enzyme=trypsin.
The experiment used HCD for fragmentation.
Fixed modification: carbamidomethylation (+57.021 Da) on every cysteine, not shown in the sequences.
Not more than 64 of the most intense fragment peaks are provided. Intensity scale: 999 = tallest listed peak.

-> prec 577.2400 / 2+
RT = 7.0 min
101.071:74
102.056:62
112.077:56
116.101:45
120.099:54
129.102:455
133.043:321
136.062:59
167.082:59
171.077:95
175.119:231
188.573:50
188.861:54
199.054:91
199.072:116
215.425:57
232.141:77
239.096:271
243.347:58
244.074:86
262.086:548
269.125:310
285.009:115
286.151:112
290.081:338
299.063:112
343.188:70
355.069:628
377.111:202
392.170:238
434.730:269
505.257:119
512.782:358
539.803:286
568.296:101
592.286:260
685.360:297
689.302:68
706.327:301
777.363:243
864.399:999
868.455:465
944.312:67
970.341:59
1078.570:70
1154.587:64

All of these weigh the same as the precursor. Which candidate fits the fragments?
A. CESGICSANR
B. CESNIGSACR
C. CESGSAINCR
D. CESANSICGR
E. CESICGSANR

Answer: D
b and y ion matches: 5 for A, 5 for B, 5 for C, 10 for D and 5 for E.

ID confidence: 0.99
Explained peaks: 864.40 y8, 262.09 a2, 290.08 b2, 133.04 a1, 706.33 y6, 592.29 y5, 777.36 y7, 392.17 y3, 175.12 y1, 377.11 b3, 505.26 y4, 232.14 y2, 689.30 y6-NH3, 102.06 Imm-E